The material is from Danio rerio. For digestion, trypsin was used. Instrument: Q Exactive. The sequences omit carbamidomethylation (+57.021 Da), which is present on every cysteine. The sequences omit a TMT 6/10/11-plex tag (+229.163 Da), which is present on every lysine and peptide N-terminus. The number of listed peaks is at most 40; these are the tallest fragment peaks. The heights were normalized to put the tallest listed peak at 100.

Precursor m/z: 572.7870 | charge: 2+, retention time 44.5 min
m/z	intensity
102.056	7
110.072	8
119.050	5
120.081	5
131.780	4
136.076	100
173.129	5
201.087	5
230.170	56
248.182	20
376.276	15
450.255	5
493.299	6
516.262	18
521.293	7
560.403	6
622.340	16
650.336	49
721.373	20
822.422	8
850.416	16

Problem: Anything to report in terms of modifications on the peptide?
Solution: No modifications to list.

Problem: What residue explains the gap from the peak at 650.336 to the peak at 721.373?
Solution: The two peaks differ by 71.037; this matches alanine (A), residue mass 71.037.

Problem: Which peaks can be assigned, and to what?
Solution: 102.056 [E immonium], 136.076 [Y immonium], 201.087 [int. AE], 230.170 [tag ion], 450.255 [b(2)], 493.299 [a(3)], 521.293 [b(3)], 622.340 [a(4)], 650.336 [b(4)], 721.373 [b(5)], 822.422 [a(6)], 850.416 [b(6)]

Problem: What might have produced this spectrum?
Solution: YGAEAEYL
Probability correct: 98%

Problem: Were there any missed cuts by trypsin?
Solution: No site was missed.